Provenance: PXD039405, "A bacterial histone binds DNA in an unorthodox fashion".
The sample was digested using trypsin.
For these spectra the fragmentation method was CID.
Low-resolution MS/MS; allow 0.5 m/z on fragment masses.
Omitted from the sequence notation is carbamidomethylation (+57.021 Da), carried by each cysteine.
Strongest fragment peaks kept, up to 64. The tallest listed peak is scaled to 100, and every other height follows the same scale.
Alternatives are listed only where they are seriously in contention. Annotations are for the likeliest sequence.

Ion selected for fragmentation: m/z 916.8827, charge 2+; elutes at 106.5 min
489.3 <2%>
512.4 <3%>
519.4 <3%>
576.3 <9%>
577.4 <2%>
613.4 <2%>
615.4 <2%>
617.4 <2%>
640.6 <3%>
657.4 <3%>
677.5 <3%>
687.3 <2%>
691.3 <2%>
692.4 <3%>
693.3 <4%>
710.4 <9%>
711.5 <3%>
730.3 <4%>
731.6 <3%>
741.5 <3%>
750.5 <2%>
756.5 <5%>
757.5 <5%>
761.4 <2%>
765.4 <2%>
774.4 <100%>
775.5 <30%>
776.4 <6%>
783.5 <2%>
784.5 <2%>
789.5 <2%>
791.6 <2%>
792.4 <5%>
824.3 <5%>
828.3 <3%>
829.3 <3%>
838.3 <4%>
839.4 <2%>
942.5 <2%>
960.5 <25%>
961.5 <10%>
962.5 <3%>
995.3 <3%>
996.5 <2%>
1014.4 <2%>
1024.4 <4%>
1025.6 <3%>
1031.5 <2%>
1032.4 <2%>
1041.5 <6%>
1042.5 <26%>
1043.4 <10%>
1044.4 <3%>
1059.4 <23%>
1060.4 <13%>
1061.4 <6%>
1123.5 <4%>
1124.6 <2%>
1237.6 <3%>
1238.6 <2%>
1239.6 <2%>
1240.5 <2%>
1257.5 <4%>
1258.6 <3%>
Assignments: 519.4 is y4; 576.3 is y5 +G; 677.5 is y6 +T; 774.4 is y7 +P; 960.5 is y8 +W; 1123.5 is y9 +Y; 1237.6 is y10 +N; 710.4 is b6; 1059.4 is b8 +YW; 1257.5 is b10 +PT; 756.5 is y7-H2O; 693.3 is b6-NH3; 1041.5 is b8-H2O; 1042.5 is b8-NH3; 1240.5 is b10-NH3; 577.4 is y5 13C; 711.5 is b6 13C; 775.5 is y7 13C; 961.5 is y8 13C; 1043.4 is b8-NH3 13C; 1060.4 is b8 13C; 1124.6 is y9 13C; 1238.6 is y10 13C; 1258.6 is b10 13C
Best match: ADFDM(ox)NYWPTGPQM(ox)K - 0.99
PTMs: oxidation on M5 and oxidation on M14; Calculated monoisotopic mass: 1831.7546 Da; Error: -2.0 ppm; Share of listed intensity explained: 73%; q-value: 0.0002; Protein match: Uncharacterized protein (Bd2738, Q6MJN4); Location: 406-420; Species: Bdellovibrio bacteriovorus; Stretches of unproven order: A1-M5, P12-K15